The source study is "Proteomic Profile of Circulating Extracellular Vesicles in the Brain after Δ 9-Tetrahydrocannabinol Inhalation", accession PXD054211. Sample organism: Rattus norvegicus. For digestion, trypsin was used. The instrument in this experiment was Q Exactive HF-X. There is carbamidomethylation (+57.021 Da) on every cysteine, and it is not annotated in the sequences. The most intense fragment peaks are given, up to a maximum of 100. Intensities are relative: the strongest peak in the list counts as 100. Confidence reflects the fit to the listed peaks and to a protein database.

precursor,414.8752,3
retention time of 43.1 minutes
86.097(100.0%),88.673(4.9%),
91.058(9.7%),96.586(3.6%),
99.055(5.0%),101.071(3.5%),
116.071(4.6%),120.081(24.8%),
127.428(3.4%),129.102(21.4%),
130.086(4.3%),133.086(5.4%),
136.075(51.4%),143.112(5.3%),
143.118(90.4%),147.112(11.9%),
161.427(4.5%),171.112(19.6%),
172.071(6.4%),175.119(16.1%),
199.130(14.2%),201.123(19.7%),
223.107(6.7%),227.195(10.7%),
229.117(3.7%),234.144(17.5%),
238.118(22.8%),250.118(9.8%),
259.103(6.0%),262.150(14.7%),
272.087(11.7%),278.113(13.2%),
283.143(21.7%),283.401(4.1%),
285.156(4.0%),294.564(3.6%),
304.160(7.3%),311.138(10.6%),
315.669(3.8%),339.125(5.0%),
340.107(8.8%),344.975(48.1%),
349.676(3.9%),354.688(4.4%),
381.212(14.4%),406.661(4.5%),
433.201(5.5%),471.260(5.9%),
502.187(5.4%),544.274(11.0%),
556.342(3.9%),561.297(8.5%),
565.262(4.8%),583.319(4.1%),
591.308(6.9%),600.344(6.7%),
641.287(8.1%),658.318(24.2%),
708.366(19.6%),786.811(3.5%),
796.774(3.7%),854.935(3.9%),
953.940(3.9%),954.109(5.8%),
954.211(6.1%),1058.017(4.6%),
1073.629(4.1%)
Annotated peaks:
86.097 immonium L/I
120.081 immonium F
136.075 immonium Y
143.118 a2
171.112 b2
172.071 internal-GN
175.119 y1
259.103 internal-GNS
283.143 internal-YF-CO
285.156 b3
304.160 y2
311.138 internal-YF
354.688 y5²⁺
433.201 y3
544.274 y4-NH3
561.297 y4
565.262 y9²⁺
708.366 y5
Proposed sequence: IGNSYFKEER
Reliability: high, 99%
PTMs: none; Molecular formula: C55H83N15O18; Calculated mass: 1241.6041 Da; Mass error: -0.2 ppm; Backbone bonds with an ion: 8 of 9; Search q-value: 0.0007; Protein: Stress-induced-phosphoprotein 1 (Stip1, O35814); Location: 306-315; Residues the ladder does not order: S4-Y5